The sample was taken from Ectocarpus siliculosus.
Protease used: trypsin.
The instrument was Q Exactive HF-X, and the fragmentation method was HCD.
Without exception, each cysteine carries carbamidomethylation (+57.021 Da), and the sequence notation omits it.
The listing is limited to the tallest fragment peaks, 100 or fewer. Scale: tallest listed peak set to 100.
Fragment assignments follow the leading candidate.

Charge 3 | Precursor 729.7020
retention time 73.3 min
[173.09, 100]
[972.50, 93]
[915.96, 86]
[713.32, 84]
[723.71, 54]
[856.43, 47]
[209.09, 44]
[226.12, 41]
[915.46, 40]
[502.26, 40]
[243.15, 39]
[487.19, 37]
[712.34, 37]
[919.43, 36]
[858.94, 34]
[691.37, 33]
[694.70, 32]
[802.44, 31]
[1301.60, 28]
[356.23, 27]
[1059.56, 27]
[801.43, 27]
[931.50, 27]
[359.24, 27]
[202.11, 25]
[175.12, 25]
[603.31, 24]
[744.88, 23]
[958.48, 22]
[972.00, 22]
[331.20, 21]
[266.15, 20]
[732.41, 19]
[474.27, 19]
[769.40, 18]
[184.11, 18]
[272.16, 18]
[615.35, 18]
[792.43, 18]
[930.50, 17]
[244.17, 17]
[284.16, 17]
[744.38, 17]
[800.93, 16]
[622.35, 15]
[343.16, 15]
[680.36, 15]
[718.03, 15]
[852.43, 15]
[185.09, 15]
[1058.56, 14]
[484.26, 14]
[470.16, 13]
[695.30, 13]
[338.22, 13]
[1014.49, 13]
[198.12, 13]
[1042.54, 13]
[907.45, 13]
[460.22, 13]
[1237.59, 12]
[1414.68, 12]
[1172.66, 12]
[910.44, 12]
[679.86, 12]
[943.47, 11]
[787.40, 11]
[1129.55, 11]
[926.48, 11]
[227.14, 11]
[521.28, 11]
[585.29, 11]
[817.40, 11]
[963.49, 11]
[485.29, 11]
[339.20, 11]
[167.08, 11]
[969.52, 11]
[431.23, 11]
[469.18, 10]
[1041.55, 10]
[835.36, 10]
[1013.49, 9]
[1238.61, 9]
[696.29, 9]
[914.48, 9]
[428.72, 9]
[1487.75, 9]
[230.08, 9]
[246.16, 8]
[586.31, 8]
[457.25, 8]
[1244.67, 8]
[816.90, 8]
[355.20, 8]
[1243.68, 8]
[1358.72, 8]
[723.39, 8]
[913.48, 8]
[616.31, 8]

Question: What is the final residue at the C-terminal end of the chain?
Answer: Lysine [K].

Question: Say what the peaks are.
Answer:
- b2, 173.09
- y8, 856.43
- y12, 1301.60
- y18^2, 958.48
- y7, 769.40
- b3, 272.16
- y8-CH4SO, 792.43
- a3, 244.17
- b11, 1058.56
- y13, 1414.68
- y10, 1129.55
- y18-CH4SO^2, 926.48
- y15^2+i, 817.40
- y9, 969.52
- y8^2, 428.72
- y15^2, 816.90

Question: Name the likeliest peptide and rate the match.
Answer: TAVPSVFAIGDCISGPM[Oxidation]LAHK (99%)
Probably mixed in: NKLNDLEDALQQAKEDLAR/3 at m/z 728.71, with y1 175.12, b2 243.15, y2 246.16, b3 356.23, y3 359.24, y4 474.27, y5 603.31, y7 802.44, y8 930.50, b9 1013.49